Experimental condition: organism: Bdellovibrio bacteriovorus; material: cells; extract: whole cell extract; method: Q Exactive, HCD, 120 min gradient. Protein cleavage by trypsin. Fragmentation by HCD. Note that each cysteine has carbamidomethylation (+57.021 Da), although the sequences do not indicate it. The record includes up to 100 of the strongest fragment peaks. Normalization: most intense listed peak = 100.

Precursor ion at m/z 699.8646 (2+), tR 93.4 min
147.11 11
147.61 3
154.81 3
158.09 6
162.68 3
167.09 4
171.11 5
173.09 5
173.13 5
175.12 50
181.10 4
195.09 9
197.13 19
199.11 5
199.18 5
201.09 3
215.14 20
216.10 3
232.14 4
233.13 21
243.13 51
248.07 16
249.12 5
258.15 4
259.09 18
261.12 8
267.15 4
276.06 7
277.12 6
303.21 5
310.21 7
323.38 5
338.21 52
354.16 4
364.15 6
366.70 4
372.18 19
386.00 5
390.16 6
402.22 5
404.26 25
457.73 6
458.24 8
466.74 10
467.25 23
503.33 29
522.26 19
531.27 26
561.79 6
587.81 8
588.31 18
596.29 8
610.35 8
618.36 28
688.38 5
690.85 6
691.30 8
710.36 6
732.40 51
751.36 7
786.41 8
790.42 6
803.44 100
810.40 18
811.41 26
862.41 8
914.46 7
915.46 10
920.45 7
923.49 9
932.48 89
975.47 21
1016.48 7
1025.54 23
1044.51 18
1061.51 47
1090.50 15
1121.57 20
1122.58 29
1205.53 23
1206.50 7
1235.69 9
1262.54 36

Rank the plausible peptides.
[Gln->pyro-Glu]-QILEEANDVTKR (prob. 99%)

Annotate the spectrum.
175.12 (y1), 303.21 (y2), 404.26 (y3), 503.33 (y4), 618.36 (y5), 732.40 (y6), 366.70 (y6++), 803.44 (y7), 402.22 (y7++), 932.48 (y8), 466.74 (y8++), 1061.51 (y9), 531.27 (y9++), 587.81 (y10++), 338.21 (b3), 467.25 (b4), 596.29 (b5), 158.09 (y1-NH3), 786.41 (y7-NH3), 914.46 (y8-H2O), 457.73 (y8-H2O++), 522.26 (y9-H2O++), 197.13 (a2), 310.21 (a3), 173.09 (EA-CO internal), 201.09 (EA internal), 215.14 (LE-CO internal), 243.13 (LE internal), 259.09 (EE internal), 354.16 (LEE-H2O internal), 372.18 (LEE internal)

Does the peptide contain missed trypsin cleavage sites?
Missed sites: 1, after K11.

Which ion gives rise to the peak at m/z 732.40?
Peak at m/z 732.40, assigned y6: the last 6 residues (NDVTKR), charge 1+.